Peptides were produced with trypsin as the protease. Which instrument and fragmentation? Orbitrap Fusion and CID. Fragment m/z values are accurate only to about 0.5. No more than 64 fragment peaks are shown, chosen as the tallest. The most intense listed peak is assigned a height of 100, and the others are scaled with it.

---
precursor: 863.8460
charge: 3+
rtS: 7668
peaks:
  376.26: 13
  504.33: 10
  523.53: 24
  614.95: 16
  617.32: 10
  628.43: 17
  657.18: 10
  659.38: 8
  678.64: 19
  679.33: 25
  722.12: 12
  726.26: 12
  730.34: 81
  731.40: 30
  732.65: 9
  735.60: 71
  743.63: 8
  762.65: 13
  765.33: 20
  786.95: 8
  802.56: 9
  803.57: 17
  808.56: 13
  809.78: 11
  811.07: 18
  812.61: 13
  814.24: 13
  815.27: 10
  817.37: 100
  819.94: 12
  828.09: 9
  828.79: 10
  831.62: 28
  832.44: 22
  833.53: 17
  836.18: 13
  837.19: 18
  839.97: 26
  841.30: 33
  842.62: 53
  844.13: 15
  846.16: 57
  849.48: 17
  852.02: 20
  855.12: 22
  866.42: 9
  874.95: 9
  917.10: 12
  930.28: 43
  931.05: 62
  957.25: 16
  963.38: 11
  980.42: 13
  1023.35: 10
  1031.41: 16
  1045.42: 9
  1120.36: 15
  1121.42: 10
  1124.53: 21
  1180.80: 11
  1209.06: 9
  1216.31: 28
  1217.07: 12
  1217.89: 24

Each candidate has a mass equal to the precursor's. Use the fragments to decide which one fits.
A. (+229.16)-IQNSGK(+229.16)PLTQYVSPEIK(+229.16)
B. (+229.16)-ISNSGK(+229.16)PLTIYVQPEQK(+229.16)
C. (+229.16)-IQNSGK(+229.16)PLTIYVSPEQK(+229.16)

It is B, (+229.16)-ISNSGK(+229.16)PLTIYVQPEQK(+229.16).

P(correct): 99%
Assignments:
| m/z | ion |
|---|---|
| 376.26 | y1 |
| 504.33 | y2 |
| 730.34 | y4 |
| 617.32 | y8^2 |
| 980.42 | y13^2 |
| 523.53 | b6^2 |
| 628.43 | b8^2 |
| 735.60 | b10^2 |
| 817.37 | b11^2 |
| 931.05 | b13^2 |
| 731.40 | y4 iso1 |